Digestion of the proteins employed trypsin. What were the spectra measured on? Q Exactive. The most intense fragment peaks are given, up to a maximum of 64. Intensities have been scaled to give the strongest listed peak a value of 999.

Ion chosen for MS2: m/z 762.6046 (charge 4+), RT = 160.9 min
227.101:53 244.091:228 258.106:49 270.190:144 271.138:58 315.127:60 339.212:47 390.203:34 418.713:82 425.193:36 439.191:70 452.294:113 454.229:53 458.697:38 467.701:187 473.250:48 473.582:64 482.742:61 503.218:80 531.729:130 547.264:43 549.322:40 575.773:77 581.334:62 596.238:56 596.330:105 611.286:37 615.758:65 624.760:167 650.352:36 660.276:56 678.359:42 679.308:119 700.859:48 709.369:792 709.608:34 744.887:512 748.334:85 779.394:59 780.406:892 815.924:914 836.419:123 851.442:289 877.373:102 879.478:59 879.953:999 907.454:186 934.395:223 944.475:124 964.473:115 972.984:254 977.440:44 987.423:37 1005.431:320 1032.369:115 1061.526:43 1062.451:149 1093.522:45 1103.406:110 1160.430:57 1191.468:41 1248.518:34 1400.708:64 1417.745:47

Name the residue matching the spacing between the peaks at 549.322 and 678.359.
Taking the difference yields 129.037, in agreement with glutamate (E), residue mass 129.043.

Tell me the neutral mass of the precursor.
Evaluating 4 × (m/z − 1.00728) gives 3046.389 Da.

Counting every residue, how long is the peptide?
28 residues.

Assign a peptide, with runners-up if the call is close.
RLS(ph)LES(ph)EGAGEGAAAAPELSALEEAFRR (high)

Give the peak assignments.
int PE: 227.101
int GEG: 244.091
int EGA: 258.106
b2: 270.190
int GAAA: 271.138
int EGAG: 315.127
b3-H3PO4: 339.212
b7-H3PO4²⁺: 439.191
b4-H3PO4: 452.294
b8-H3PO4²⁺: 467.701
y12³⁺: 473.250
y12³⁺ isotope: 473.582
b9-H3PO4²⁺: 503.218
b10-H3PO4²⁺: 531.729
y4: 549.322
b5-H3PO4: 581.334
b12-H3PO4²⁺: 624.760
b13-H3PO4²⁺: 660.276
y5: 678.359
b5: 679.308
y12-NH3²⁺: 700.859
y12²⁺: 709.369
y13²⁺: 744.887
b6-H3PO4: 748.334
y14²⁺: 780.406
y15²⁺: 815.924
y16²⁺: 851.442
b7-H3PO4: 877.373
y17²⁺: 879.953
b8-H3PO4: 934.395
y18²⁺: 944.475
y19-NH3²⁺: 964.473
y19²⁺: 972.984
b9-H3PO4: 1005.431
b8: 1032.369
y9-NH3: 1061.526
b10-H3PO4: 1062.451
b9: 1103.406
b10: 1160.430
b12-H3PO4: 1248.518
y12-NH3: 1400.708

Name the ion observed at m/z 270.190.
That peak, m/z 270.190, is b2: the first 2 residues (RL), charge 1+.

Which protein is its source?
Tubulin polymerization-promoting protein (TPPP, F6YD17, Macaca mulatta), residues 30 to 57 (other genes whose proteins hold it: 1).

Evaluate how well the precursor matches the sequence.
Error +3.1 ppm vs. calculated m/z 762.6022.